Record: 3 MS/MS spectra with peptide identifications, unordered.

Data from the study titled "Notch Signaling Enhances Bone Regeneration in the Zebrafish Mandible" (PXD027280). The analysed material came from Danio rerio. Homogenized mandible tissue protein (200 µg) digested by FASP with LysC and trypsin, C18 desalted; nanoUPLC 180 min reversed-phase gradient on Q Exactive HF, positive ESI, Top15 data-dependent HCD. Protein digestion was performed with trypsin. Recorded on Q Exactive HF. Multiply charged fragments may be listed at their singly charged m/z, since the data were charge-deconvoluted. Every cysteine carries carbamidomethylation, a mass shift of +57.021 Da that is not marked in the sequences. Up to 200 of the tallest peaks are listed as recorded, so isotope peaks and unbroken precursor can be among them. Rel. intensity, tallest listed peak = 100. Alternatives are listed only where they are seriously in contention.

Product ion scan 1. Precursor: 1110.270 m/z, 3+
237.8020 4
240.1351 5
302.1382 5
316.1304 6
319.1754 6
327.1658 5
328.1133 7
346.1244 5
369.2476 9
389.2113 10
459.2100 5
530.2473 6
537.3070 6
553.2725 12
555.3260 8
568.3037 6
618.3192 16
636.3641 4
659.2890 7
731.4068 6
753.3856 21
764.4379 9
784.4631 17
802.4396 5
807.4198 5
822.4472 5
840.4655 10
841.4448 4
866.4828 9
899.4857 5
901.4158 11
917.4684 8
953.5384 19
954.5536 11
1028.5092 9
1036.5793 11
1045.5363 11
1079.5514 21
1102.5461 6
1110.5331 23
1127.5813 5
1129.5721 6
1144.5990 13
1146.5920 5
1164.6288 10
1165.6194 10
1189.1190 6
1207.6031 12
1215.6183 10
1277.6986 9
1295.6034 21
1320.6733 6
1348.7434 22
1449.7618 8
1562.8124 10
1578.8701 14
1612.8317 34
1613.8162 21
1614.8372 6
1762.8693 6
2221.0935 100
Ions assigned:
1612.83 → y15
953.54 → b9
618.32 → y5
1144.60 → y10
1045.54 → y9
389.21 → y3
840.47 → b8
1215.62 → y11
369.25 → b4
1028.51 → y9-NH3
917.47 → y8
555.33 → b5
731.41 → y6
537.31 → b5-H2O
568.30 → int. PTAQAV
802.44 → y7
240.14 → int. PAA
822.45 → b8-H2O
1127.58 → y10-NH3
327.17 → int. QPT
Peptide: ALLAWLDGLPLSPAAVQPTAQAVQDALTQNQK
Conf.: 90%
Modified residues: none | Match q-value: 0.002 | Order taken from the database: A1-A4, L6-G8, P10-Q17, P18-Q21, T28-Q29, N30-K32

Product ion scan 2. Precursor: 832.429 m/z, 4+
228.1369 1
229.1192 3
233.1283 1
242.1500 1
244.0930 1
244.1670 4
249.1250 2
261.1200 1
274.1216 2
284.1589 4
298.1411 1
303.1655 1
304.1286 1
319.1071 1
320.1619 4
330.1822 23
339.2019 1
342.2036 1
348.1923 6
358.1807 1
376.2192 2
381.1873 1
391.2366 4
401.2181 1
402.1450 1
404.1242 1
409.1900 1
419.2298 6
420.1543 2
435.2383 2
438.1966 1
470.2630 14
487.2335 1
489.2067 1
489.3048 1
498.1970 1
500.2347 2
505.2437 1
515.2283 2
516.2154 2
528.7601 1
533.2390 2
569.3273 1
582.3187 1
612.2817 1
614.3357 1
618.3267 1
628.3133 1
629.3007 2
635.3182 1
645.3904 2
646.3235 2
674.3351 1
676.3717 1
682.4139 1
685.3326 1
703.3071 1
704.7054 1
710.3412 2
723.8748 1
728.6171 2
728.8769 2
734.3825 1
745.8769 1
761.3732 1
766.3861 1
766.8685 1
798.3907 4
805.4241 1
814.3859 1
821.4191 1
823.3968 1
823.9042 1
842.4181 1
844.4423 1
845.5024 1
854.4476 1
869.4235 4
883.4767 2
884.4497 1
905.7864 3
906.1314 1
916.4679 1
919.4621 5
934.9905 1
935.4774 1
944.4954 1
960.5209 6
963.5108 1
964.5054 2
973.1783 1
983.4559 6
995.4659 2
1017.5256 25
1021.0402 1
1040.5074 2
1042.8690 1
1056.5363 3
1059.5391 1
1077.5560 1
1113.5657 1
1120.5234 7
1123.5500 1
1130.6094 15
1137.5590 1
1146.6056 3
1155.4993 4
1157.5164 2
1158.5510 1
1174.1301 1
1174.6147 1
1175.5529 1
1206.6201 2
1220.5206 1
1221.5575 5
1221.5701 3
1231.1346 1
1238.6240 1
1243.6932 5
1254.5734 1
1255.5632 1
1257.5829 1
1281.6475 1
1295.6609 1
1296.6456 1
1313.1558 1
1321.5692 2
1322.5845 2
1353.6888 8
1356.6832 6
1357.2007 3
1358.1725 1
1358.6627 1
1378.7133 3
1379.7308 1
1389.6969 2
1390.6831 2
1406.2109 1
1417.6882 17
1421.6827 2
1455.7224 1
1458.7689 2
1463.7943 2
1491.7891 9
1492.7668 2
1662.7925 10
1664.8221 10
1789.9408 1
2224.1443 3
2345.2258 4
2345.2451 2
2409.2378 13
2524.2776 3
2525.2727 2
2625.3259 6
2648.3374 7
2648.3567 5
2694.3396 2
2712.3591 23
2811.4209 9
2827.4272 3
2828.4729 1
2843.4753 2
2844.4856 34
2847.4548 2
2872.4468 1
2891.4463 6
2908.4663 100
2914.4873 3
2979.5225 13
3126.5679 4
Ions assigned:
2908.47 → y26
2844.49 → y26-CH4SO
330.18 → b3-H2O
2712.36 → y24
1417.69 → y12
2409.24 → y21
2979.52 → y27
2811.42 → y25
1353.69 → y12-CH4SO
1120.52 → y9
2891.45 → y26-NH3
348.19 → b3
1356.68 → y24 2+
983.46 → y8
419.23 → b4
2625.33 → y23
919.46 → y8-CH4SO
2648.36 → y24-CH4SO
3126.57 → y28
869.42 → y7
320.16 → int. TFA
391.24 → a4
798.39 → y6
284.16 → int. PVS
1221.57 → y10
2524.28 → y22
2224.14 → y19
249.13 → int. TF
500.23 → int. PVSTD
435.24 → y3
2694.34 → y24-H2O
2345.25 → y21-CH4SO
2525.27 → y22 iso1
734.38 → y6-CH4SO
1313.16 → y23 2+
1042.87 → y28 3+
805.42 → y7-CH4SO
635.32 → y5
934.99 → y16 2+
401.22 → b4-H2O
1406.21 → y25 2+
339.20 → int. PLQ
242.15 → int. LQ
Peptide: VTFAPVSTDGQAQRPLQLPVTHNAYAELM(+15.99)R
Conf.: 99%
Modified residues: oxidation on M29 | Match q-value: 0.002 | Order taken from the database: V1-T2, G10-Q11, A12-R14, P15-L18, P19-V20, A26-E27, L28-R30

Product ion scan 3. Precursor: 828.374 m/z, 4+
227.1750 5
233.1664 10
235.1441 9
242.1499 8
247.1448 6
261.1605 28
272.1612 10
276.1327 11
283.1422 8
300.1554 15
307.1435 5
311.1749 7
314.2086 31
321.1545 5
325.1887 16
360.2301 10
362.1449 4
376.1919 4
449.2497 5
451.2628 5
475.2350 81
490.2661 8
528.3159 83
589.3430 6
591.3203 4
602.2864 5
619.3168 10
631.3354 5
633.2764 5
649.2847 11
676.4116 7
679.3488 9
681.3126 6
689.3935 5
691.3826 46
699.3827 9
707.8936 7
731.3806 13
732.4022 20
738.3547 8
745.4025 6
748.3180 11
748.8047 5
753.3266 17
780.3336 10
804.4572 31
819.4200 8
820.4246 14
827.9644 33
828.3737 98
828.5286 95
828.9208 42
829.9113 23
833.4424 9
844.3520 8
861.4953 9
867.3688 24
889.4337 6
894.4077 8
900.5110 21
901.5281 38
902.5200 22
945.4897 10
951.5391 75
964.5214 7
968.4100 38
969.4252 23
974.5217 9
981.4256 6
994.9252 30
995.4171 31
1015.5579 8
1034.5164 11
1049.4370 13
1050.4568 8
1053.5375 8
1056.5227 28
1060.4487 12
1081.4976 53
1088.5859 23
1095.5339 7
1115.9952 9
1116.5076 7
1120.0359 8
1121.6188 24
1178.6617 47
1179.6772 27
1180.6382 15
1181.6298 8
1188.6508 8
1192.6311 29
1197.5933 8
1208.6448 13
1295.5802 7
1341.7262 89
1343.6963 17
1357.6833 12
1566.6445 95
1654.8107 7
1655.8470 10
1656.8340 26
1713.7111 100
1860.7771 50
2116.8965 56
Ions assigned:
1713.71 → b16
828.37 → p 4+
1566.64 → b15
475.24 → y4
2116.90 → b19
1081.50 → y9
1860.78 → b17
968.41 → y8
994.93 → b18 2+
867.37 → y7
753.33 → y6
748.32 → b14 2+
1050.46 → b19-NH3 2+
844.35 → b7
307.14 → y2
Peptide: GYIEDEHAGGHAEEAFFQQILTNYDPACK
Conf.: 90%
Modified residues: only the fixed ones | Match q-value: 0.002 | Order taken from the database: G1-H7, A8-E14, Y24-D25, P26-A27, C28-K29